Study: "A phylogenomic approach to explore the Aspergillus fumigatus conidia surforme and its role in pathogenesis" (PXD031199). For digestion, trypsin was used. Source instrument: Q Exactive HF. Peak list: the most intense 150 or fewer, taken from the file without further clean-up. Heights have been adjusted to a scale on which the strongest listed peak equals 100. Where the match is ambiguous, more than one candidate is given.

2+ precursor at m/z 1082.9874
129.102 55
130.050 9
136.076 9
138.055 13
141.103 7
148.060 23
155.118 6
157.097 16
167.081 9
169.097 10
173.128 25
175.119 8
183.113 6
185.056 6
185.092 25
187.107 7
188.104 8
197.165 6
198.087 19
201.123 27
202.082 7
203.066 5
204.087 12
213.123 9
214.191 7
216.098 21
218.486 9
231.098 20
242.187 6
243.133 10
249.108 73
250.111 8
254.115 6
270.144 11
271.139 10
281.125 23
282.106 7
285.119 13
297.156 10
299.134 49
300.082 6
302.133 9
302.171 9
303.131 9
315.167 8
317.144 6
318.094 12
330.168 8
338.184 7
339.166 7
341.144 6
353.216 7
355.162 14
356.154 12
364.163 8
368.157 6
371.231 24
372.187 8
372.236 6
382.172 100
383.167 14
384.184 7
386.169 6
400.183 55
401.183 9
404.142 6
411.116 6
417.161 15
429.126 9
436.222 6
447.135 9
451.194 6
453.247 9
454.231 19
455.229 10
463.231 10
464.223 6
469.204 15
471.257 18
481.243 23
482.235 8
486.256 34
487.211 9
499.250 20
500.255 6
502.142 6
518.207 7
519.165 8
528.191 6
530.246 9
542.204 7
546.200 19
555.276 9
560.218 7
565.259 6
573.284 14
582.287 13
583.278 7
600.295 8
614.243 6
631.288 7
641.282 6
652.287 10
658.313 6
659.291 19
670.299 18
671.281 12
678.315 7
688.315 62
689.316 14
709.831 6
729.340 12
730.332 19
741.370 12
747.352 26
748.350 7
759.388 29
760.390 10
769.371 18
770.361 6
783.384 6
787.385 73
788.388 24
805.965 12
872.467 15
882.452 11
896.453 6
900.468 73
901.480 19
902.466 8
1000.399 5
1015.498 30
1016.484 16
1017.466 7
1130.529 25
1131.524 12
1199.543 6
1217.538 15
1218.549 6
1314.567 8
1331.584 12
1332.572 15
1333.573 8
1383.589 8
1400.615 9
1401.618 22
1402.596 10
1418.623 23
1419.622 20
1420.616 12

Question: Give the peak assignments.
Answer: 130.050 y1-18, 148.060 y1, 214.191 a2, 231.098 y2-18, 242.187 b2, 249.108 y2, 250.111 y2 M+1, 281.125 internal NSP-18, 285.119 internal SNT-18, 297.156 internal NTV-18, 299.134 internal NSP, 300.082 internal DSD-18, 302.133 internal SDV, 302.171 internal TVT, 303.131 internal SNT, 315.167 internal NTV, 318.094 internal DSD, 330.168 y3-18, 353.216 b3-18, 371.231 b3, 372.236 b3 M+1, 386.169 internal SNSP, 400.183 internal PSNT, 401.183 internal PSNT M+1, 404.142 internal DSNS, 417.161 internal DSDV, 447.135 internal EDSD, 486.256 b4, 499.250 internal PSNTV, 500.255 internal PSNTV M+1, 555.276 b5-18, 573.284 b5, 600.295 internal PSNTVT, 670.299 b6-18, 671.281 b6-17, 688.315 b6, 689.316 b6 M+1, 709.831 b13^2, 729.340 y7-18, 730.332 y7-17, 747.352 y7, 748.350 y7 M+1, 759.388 a7, 760.390 a7 M+1, 769.371 b7-18, 770.361 b7-17, 787.385 b7, 788.388 b7 M+1, 872.467 a8, 882.452 b8-18, 900.468 b8, 1015.498 b9, 1017.466 y10-18, 1130.529 b10, 1131.524 b10 M+1, 1199.543 b11-18, 1217.538 b11, 1218.549 b11 M+1, 1314.567 b12-17, 1331.584 b12, 1400.615 b13-18, 1401.618 b13-17, 1418.623 b13, 1419.622 b13 M+1, 1420.616 b13 M+2

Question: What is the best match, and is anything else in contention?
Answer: KLEDSDVIDDSNSPSNTVTE (99%)

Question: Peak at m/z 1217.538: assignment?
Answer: It is b11 at m/z 1217.538: the first 11 residues (KLEDSDVIDDS), charge 1+.